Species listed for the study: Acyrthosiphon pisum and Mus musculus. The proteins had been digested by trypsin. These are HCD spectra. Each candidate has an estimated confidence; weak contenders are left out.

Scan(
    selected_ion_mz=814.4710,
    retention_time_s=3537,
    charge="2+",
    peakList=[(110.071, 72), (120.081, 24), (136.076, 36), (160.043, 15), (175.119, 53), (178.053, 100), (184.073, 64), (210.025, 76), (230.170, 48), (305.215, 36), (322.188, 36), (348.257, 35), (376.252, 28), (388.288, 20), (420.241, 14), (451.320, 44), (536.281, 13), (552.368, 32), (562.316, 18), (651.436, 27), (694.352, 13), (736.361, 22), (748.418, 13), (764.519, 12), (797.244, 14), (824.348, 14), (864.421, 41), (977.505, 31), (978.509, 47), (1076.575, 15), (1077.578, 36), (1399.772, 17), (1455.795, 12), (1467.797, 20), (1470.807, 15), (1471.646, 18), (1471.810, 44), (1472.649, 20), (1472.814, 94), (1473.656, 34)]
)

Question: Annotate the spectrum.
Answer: y1 451.320 | y2 552.368 | y3 651.436 | y4 764.519 | b1 376.252 | b2 536.281 | b4 736.361 | b5 864.421 | b6 977.505 | b7 1076.575 | a1 348.257 | intact tag 305.215

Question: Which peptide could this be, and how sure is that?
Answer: [TMTpro]-AC[Carbamidomethyl]AEQIVTK[TMTpro]
ID confidence: 99%

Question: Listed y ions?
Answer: y1, y2, y3 and y4.

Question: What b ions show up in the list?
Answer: b1, b2, b4, b5, b6 and b7.

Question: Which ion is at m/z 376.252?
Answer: m/z 376.252 is b1: the first residue (A), charge 1+.